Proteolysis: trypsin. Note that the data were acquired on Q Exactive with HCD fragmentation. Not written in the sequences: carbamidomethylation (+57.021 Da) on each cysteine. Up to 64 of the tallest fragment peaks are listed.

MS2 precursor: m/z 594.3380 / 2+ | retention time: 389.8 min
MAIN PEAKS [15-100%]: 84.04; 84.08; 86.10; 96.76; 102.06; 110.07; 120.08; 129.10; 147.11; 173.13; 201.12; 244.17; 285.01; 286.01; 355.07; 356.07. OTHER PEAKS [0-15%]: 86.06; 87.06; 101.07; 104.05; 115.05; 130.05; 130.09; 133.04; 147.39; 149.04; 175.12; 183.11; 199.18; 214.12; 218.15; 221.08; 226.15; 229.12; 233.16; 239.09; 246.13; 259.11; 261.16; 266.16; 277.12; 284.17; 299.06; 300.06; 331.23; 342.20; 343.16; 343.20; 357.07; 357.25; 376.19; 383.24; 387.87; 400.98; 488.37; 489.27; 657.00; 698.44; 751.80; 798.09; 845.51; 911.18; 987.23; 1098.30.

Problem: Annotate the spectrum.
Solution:
84.04: immonium E-H2O
84.08: immonium K-NH3
86.10: immonium L/I
87.06: a(2)
102.06: immonium E
115.05: b(2)
120.08: immonium F
129.10: y(1)-H2O
130.09: y(1)-NH3
147.11: y(1)
214.12: b(3)
226.15: y(2)-H2O
244.17: y(2)
342.20: int(LDI)
343.16: b(4)
357.25: y(3)
376.19: int(VEF)
489.27: int(VEFL)
698.44: y(6)
845.51: y(7)

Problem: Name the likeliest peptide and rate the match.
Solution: GGVEFLDIIPK
Estimated confidence: 99%

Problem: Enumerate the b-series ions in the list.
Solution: b2, b3 and b4.

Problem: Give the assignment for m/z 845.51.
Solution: The peak at m/z 845.51 belongs to y(7), i.e. the last 7 residues (FLDIIPK), charge 1+.

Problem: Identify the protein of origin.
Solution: Luciferin 4-monooxygenase (TRIADDRAFT_18552, B3RJ98, Trichoplax adhaerens), residues 502 to 512.